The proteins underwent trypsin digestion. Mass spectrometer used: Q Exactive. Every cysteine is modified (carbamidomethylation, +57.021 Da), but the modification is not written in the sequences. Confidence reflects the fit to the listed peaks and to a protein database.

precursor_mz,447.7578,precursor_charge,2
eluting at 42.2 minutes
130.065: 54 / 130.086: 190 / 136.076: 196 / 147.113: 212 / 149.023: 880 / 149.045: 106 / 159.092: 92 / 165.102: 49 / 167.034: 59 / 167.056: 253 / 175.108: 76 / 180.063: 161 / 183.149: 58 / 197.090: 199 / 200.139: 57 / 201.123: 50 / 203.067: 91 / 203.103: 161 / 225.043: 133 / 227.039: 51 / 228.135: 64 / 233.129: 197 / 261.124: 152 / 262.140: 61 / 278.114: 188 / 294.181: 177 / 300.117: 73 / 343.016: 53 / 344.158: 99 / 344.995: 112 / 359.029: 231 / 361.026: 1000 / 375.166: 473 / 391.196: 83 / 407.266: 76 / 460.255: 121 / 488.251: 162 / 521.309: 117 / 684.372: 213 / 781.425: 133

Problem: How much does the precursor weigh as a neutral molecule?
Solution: By the relation M = (m/z − 1.00728) × 2, M is 893.501 Da.

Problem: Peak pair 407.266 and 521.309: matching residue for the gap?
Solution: The gap comes to 114.043. The residue that fits is asparagine (N), residue mass 114.043.

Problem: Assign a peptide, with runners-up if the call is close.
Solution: IPYNLFK
Confidence: near certain, 99%

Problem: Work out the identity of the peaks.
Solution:
m/z 130.086: y(1)-NH3
m/z 136.076: Y immonium
m/z 147.113: y(1)
m/z 183.149: a(2)
m/z 294.181: y(2)
m/z 375.166: PYN internal
m/z 391.196: YNL internal
m/z 407.266: y(3)
m/z 460.255: a(4)
m/z 488.251: b(4)
m/z 521.309: y(4)
m/z 684.372: y(5)
m/z 781.425: y(6)

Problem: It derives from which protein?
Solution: Sulfhydryl oxidase (QSOX1, A0A9L0S1K0), residues 374 to 380.

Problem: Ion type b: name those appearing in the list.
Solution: b4.